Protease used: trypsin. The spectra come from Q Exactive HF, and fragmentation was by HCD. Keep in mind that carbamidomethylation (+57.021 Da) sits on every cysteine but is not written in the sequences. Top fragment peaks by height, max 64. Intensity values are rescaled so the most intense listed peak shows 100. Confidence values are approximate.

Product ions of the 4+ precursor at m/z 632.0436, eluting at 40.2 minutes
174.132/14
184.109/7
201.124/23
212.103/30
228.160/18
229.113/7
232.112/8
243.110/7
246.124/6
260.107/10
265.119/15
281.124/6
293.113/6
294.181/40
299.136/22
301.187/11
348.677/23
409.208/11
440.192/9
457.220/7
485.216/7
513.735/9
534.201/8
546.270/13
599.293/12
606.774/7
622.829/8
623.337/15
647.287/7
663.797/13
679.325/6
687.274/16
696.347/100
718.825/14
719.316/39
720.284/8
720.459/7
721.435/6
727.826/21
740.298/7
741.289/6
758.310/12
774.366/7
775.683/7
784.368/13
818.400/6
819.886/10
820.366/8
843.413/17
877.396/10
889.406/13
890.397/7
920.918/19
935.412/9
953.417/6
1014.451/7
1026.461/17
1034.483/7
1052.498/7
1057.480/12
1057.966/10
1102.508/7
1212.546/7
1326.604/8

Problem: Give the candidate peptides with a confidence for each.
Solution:
1. SIPNSWSDAIQNWHDEVHDFK 99%

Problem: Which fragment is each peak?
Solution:
201.124  b2
281.124  int. PNS-H2O
294.181  y2
299.136  int. PNS
409.208  y3
485.216  int. PNSW
513.735  y8 2+
546.270  y4
606.774  y9 2+
663.797  y10 2+
687.274  int. PNSWSD
718.825  y11-H2O 2+
719.316  y11-NH3 2+
727.826  y11 2+
775.683  y19 3+
784.368  y12 2+
819.886  y13 2+
877.396  y14 2+
889.406  y7
920.918  y15 2+
1026.461  y8
1057.480  y17 2+
1212.546  y9

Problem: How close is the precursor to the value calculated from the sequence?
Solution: The error is +1.8 ppm relative to the theoretical m/z of 632.0425.